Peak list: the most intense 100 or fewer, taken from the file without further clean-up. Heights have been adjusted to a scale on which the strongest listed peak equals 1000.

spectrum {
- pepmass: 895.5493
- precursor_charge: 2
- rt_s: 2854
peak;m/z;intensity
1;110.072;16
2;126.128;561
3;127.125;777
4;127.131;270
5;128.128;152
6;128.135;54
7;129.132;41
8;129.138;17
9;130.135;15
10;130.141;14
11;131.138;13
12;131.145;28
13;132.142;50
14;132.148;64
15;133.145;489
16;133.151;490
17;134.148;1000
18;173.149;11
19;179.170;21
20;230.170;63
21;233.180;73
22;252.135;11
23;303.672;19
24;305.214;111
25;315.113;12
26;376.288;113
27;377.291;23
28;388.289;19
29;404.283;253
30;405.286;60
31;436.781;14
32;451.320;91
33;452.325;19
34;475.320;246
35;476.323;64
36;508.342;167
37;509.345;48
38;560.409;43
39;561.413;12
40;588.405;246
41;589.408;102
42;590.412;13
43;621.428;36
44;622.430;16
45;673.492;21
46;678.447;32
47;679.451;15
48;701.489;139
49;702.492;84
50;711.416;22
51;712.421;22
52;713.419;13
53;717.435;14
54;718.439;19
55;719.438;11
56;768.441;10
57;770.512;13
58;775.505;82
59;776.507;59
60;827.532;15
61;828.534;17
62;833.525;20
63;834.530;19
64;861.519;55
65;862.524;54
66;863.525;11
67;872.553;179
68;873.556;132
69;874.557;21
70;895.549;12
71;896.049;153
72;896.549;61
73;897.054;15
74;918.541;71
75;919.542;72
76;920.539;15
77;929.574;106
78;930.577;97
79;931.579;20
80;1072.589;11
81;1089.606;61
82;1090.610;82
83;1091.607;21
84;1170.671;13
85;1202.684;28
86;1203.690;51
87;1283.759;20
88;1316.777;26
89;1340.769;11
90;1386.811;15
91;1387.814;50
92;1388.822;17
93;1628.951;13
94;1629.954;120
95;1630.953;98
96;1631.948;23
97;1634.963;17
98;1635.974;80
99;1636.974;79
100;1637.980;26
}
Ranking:
  (tmtpro)-VALLC(cam)GPPGLGK(tmtpro), 0.99
Modifications: a TMTpro tag on the N-terminus, carbamidomethylation on C5 and a TMTpro tag on K12
Chemical formula: C69[13C]14H142N16[15N]4O20S
Theoretical neutral mass: 1789.0781 Da
Share of listed intensity explained: 85%
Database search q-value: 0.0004
Protein: Chromosome transmission fidelity protein 18 homolog (CHTF18, Q8WVB6)
Organism: Homo sapiens
Residues the ladder does not order: none
What each peak is:
mz,ion
126.128,reporter
127.125,reporter
127.131,reporter
128.128,reporter
128.135,reporter
129.132,reporter
129.138,reporter
130.135,reporter
130.141,reporter
131.138,reporter
131.145,reporter
132.142,reporter
132.148,reporter
133.145,reporter
133.151,reporter
134.148,reporter
252.135,internal GPP
305.214,intact tag
315.113,internal C(cam)GP
376.288,a1
377.291,a1 isotope
404.283,b1
405.286,b1 isotope
436.781,y6²⁺
451.320,y1
452.325,y1 isotope
475.320,b2
476.323,b2 isotope
508.342,y2
509.345,y2 isotope
560.409,a3
561.413,a3 isotope
588.405,b3
589.408,b3 isotope
590.412,b3 2nd isotope
621.428,y3
622.430,y3 isotope
673.492,a4
678.447,y4
679.451,y4 isotope
701.489,b4
702.492,b4 isotope
775.505,y5
776.507,y5 isotope
833.525,a5
834.530,a5 isotope
861.519,b5
862.524,b5 isotope
863.525,b5 2nd isotope
872.553,y6
873.556,y6 isotope
874.557,y6 2nd isotope
895.549,prec²⁺
918.541,b6
919.542,b6 isotope
920.539,b6 2nd isotope
929.574,y7
930.577,y7 isotope
931.579,y7 2nd isotope
1089.606,y8
1090.610,y8 isotope
1091.607,y8 2nd isotope
1202.684,y9
1386.811,y11

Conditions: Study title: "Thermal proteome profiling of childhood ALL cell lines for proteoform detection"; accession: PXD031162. This one is from Homo sapiens. Experimental condition: material: cells; health: childhood B cell precursor acute lymphoblastic leukemia; extract: soluble protein after heat treatment; fraction: 56. The proteins had been digested by trypsin. The measurements used Q Exactive HF as the mass spectrometer and HCD for fragmentation.